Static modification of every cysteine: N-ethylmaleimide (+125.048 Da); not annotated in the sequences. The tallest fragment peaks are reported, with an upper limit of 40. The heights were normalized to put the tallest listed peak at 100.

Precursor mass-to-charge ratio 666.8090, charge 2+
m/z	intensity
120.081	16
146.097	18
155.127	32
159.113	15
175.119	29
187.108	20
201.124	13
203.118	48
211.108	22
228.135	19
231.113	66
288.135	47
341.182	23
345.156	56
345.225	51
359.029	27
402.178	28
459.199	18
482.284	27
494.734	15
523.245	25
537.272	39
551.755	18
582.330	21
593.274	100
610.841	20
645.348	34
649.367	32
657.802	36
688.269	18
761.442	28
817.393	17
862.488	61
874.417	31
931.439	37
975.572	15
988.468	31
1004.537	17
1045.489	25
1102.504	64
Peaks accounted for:
* 120.081 = Imm-F
* 146.097 = a1
* 175.119 = y1
* 203.118 = a2
* 231.113 = b2
* 288.135 = b3
* 345.156 = b4
* 345.225 = y3
* 402.178 = b5
* 459.199 = b6
* 482.284 = y4
* 494.734 = y10(2+)
* 523.245 = y11(2+)
* 551.755 = y12(2+)
* 645.348 = y5
* 657.802 = precursor-H2O(2+)
* 688.269 = b9
* 817.393 = y7
* 874.417 = y8
* 931.439 = y9
* 988.468 = y10
* 1045.489 = y11
* 1102.504 = y12
Candidate peptides: {"[Delta:H(2)C(2)]-FGGGGGGGDYHGIR": 0.70}

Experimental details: Sample source (organism): Drosophila melanogaster. Sample details: strain: S2R+; material: cells; silac mix: Hakai knockdown (heavy) vs lacZ control knockdown (light), forward. Digested with trypsin. Fragmentation: HCD; instrument: Q Exactive Plus.